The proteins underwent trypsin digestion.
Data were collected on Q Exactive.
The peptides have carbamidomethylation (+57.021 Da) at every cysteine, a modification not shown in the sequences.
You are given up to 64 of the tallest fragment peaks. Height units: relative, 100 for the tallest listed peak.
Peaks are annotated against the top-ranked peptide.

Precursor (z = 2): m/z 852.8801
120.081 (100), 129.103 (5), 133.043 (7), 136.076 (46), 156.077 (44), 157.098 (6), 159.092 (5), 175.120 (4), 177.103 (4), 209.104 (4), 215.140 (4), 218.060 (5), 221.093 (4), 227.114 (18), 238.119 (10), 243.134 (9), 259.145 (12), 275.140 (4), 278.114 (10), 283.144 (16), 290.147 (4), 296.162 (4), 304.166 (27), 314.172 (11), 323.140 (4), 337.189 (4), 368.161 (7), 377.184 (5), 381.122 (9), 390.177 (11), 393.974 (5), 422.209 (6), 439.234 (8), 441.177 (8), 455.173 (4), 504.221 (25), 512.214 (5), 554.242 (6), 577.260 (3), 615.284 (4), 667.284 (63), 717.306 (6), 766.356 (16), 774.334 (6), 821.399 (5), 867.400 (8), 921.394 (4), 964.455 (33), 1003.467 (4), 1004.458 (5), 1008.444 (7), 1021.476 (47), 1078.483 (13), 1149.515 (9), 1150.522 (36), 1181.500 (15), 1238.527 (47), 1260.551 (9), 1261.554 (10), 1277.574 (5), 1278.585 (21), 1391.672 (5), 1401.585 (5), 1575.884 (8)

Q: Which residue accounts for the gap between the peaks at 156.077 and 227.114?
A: Difference 71.037, in line with alanine (A) (residue mass 71.037).

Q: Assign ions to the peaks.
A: 156.077 (y1 +H); 227.114 (y2 +A); 390.177 (y3 +Y); 504.221 (y4 +N); 667.284 (y5 +Y); 766.356 (y6 +V); 867.400 (y7 +T); 964.455 (y8 +P); 1021.476 (y9 +G); 1181.500 (y10 +C); 1238.527 (y11 +G); 1401.585 (y12 +Y); 157.098 (b2 +VG); 304.166 (b3 +F); 209.104 (y2-H2O); 1003.467 (y9-H2O); 921.394 (b9-H2O); 129.103 (a2); 218.060 (internal GC); 221.093 (internal YG); 278.114 (internal YN); 368.161 (internal GFY); 377.184 (internal VYN); 381.122 (internal YGC); 441.177 (internal YNY); 512.214 (internal YNYA); 120.081 (imm. F); 133.043 (imm. C(cam)); 136.076 (imm. Y)

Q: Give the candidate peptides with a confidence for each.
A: VGFYGCGPTVYNYAH
Confidence: 0.99

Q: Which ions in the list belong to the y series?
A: y1, y2, y3, y4, y5, y6, y7, y8, y9, y10, y11 and y12.

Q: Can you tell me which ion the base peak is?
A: Peak m/z 120.081 -> imm. F: the immonium ion of phenylalanine.